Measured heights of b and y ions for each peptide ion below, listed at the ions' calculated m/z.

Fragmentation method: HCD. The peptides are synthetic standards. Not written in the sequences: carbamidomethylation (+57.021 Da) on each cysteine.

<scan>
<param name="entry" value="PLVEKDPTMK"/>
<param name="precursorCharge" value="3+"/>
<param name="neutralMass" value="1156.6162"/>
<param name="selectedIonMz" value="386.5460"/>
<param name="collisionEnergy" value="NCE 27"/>
<productMz>147.113 211.144 238.631 278.153 284.179 310.213 341.692 360.191 379.201 390.219 424.713 439.255 440.742 474.247 476.254 530.789 591.281 682.377 719.376 848.418</productMz>
<int>46.0 45.0 43.0 26.0 2.0 15.0 58.0 9.0 19.0 3.0 10.0 17.0 3.0 29.0 100.0 31.0 22.0 7.0 15.0 24.0</int>
<ion>"y1" "b2" "y4++" "y2" "b5++" "b3" "b6++" "y6++" "y3" "b7++" "y7++" "b4" "b8++" "y8++" "y4" "y9++" "y5" "b6" "y6" "y7"</ion>
</scan>

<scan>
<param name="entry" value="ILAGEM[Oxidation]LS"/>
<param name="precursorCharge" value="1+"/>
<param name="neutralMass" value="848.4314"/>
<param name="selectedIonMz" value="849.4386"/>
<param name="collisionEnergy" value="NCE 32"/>
<productMz>219.134 227.175 298.213 355.234 366.169 484.277 495.212 552.233 623.271 631.312 736.355 744.396</productMz>
<int>16.0 68.0 21.0 15.0 83.0 51.0 10.0 15.0 40.0 100.0 18.0 20.0</int>
<ion>"y2" "b2" "b3" "b4" "y3" "b5" "y4" "y5" "y6" "b6" "y7" "b7"</ion>
</scan>

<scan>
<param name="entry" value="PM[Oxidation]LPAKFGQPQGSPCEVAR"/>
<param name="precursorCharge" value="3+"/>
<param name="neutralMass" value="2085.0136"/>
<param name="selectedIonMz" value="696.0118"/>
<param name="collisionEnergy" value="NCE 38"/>
<productMz>175.119 245.095 246.156 345.224 358.180 366.179 401.220 455.232 474.267 526.269 550.761 634.298 654.364 731.350 780.883 818.383 864.928 875.404 921.470 1003.463 1100.515 1228.574 1285.595 1432.664 1560.759 1631.796 1728.849</productMz>
<int>17.0 100.0 6.0 12.0 27.0 9.0 1.0 1.0 6.0 10.0 6.0 11.0 2.0 48.0 2.0 14.0 6.0 64.0 1.0 17.0 74.0 3.0 13.0 11.0 2.0 2.0 1.0</int>
<ion>"y1" "b2" "y2" "y3" "b3" "y6++" "b7++" "b4" "y4" "b5" "y10++" "y5" "b6" "y6" "y14++" "y7" "y16++" "y8" "y17++" "y9" "y10" "y11" "y12" "y13" "y14" "y15" "y16"</ion>
</scan>

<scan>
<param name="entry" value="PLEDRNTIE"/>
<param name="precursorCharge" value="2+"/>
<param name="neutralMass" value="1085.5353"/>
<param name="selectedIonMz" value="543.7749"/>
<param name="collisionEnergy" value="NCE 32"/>
<productMz>148.060 211.144 261.145 340.187 363.182 413.706 470.248 632.336 725.358 747.363 826.405 876.406 939.489 989.490</productMz>
<int>17.0 21.0 8.0 4.0 7.0 52.0 4.0 9.0 7.0 18.0 39.0 100.0 9.0 66.0</int>
<ion>"y1" "b2" "y2" "b3" "b6++" "b7++" "b8++" "y5" "b6" "y6" "b7" "y7" "b8" "y8"</ion>
</scan>

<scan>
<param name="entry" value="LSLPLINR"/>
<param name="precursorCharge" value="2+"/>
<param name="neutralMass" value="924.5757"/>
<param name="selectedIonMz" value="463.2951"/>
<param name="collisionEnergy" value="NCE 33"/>
<productMz>175.119 201.123 289.162 306.695 363.237 402.246 515.330 612.383 725.467 812.499</productMz>
<int>6.0 11.0 3.0 28.0 2.0 13.0 15.0 100.0 12.0 17.0</int>
<ion>"y1" "b2" "y2" "y5++" "y6++" "y3" "y4" "y5" "y6" "y7"</ion>
</scan>